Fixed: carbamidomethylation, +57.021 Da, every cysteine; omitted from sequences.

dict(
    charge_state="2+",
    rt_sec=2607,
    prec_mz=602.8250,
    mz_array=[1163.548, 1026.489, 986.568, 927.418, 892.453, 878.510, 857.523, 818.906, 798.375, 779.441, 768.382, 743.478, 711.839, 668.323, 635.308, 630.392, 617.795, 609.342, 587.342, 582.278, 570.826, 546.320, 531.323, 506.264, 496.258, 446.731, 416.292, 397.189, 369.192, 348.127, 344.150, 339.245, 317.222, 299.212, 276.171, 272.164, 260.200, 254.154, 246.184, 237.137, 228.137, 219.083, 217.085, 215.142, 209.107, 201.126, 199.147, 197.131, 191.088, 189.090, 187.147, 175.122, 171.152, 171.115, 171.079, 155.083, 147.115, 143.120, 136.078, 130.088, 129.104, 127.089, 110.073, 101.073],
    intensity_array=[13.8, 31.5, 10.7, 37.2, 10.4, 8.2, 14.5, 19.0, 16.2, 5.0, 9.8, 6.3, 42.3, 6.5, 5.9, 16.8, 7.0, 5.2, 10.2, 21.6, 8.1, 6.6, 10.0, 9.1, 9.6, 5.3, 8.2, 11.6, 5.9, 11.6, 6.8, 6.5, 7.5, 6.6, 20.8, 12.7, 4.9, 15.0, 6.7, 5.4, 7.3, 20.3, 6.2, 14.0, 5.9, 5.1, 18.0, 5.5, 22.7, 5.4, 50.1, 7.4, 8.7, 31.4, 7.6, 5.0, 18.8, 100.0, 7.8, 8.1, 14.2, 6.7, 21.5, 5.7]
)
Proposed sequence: M[+15.9949]AENIVDVAVK (0.99)
Calculated mass: 1203.6169 Da
Explained intensity: 22%
Cleavages seen: 9 of 10
Precursor neutral mass: 1203.635 Da
Annotation: {"y1-H2O": 129.104, "y1-NH3": 130.088, "y1": 147.115, "b2-CH4SO": 155.083, "a2": 191.088, "b2": 219.083, "y2": 246.184, "y3-H2O": 299.212, "y3": 317.222, "b3": 348.127, "y4": 416.292, "y5": 531.323, "precursor-CH4SO^2": 570.826, "y6": 630.392, "y7": 743.478, "y8": 857.523, "y9": 986.568}
Another precursor seems to contribute: GITISTAHVEYETETR (3+, m/z 602.98): b2 171.115, y1 175.122, b3 272.164, y2 276.171, y4 506.264, y5 635.308, y6 798.375, y7 927.418, y8 1026.489, y9 1163.548

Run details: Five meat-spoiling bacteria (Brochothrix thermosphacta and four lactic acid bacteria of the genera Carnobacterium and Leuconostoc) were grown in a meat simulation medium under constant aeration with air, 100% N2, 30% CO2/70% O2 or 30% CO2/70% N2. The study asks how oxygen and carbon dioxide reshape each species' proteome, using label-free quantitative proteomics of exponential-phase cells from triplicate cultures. Sample conditions: material: bacterial cells; medium: meat simulation medium; time: exponential growth phase. Proteolysis was carried out with trypsin. Acquisition details: instrument Q Exactive HF-X, fragmentation HCD.